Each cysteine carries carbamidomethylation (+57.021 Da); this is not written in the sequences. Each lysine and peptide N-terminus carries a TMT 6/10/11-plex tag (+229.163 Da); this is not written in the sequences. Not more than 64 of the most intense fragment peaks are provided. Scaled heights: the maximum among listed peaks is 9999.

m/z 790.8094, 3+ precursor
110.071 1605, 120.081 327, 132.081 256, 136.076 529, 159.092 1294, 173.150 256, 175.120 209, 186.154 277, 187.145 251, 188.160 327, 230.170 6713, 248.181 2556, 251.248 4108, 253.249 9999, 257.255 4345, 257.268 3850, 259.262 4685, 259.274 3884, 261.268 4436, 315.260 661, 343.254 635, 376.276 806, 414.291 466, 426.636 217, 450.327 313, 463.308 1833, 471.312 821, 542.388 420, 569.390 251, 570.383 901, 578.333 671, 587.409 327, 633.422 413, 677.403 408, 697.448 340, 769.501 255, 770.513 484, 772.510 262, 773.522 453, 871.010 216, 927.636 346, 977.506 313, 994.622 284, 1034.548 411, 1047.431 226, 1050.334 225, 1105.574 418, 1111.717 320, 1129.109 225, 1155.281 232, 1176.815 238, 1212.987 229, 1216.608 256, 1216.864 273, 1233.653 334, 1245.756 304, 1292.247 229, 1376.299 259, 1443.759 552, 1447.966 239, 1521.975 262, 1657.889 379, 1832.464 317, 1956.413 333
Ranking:
1) LAGVKPLQAGWNVDSK, very high
Mods: only the fixed ones | Molecular formula: C100[13C]12H183N24[15N]3O28 | Mass error: +1.0 ppm | Bonds covered: 13 of 15 | Protein match: Tudor domain-containing protein 1/4/6/7 (MGAL_10B019695, A0A8B6FKG4) | Residues whose order the peaks leave open: P6-L7, W11-N12
Annotated peaks:
m/z 159.092: imm. W
m/z 230.170: cleaved tag
m/z 315.260: a1
m/z 343.254: b1
m/z 376.276: y1
m/z 414.291: b2
m/z 463.308: y2
m/z 471.312: b3
m/z 542.388: a4
m/z 569.390: b7++
m/z 570.383: b4
m/z 578.333: y3
m/z 633.422: b8++
m/z 677.403: y4
m/z 697.448: b10++
m/z 927.636: b5
m/z 1034.548: y7
m/z 1105.574: y8
m/z 1216.608: y9-NH3
m/z 1233.653: y9
m/z 1443.759: y11

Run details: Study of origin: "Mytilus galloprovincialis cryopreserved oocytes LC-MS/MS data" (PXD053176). Sampled organism(s): Mytilus galloprovincialis. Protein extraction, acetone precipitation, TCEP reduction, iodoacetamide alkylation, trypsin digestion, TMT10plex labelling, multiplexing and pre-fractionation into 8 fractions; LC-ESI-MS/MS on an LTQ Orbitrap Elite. Sample conditions: material: oocytes; multiplexed conditions: seawater control, DMSO 1.5 M, ethylene glycol 1.5 M, each cryoprotectant with flash freezing or monitored slow freezing; fraction: 8. Proteolytic enzyme: trypsin. Instrument: LTQ Orbitrap Elite.